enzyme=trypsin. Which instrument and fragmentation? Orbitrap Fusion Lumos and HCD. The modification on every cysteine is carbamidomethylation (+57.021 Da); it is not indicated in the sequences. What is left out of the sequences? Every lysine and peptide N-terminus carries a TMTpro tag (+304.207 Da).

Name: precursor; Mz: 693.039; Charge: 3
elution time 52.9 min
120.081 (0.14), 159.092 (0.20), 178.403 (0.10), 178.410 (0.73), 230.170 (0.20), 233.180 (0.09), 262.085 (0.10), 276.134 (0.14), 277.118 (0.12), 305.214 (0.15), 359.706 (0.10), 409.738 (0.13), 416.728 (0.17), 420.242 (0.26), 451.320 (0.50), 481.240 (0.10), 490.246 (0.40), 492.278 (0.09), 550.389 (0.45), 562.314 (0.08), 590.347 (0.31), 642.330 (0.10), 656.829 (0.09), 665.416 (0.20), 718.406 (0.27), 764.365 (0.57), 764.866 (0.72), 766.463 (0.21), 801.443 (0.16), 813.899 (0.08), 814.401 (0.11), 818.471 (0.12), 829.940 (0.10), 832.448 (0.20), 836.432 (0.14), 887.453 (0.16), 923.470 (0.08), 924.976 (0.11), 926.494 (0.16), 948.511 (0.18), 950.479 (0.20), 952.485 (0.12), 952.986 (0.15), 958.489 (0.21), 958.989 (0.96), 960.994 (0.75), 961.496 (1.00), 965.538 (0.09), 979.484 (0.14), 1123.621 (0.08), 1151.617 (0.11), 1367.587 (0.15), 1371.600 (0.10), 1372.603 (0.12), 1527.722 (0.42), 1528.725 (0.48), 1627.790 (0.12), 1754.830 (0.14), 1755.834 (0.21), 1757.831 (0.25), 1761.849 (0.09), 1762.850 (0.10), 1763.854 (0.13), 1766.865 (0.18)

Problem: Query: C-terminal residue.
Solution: Lysine, written K.

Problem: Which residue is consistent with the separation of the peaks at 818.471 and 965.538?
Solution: Subtraction gives 147.067, which matches the residue mass of phenylalanine (F) (147.068).

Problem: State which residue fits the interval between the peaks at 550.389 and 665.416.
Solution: Observed 115.027, residue mass 115.027, matched to aspartate (D).

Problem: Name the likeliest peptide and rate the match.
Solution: DRLEFWCTDVK
Est. probability: 99%

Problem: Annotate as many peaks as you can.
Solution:
mz,ion
120.081,imm(F)
159.092,imm(W)
305.214,intact tag
409.738,b_4++
420.242,b_1
451.320,y_1
550.389,y_2
665.416,y_3
764.365,b_9++
764.866,b_9++ 13C
766.463,y_4
801.443,b_4-NH3
813.899,b_10++
814.401,b_10++ 13C
818.471,b_4
926.494,y_5
948.511,b_5-NH3
965.538,b_5
1123.621,a_6
1151.617,b_6
1527.722,b_9
1528.725,b_9 13C

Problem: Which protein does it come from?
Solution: 26S proteasome non-ATPase regulatory subunit 13 (PSMD13, Q9UNM6), residues 351 to 361.

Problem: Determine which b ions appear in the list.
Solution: b1, b4, b5, b6, b9 and b10.

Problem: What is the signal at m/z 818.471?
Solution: You are looking at b_4 at m/z 818.471, which corresponds to the first 4 residues (DRLE), charge 1+.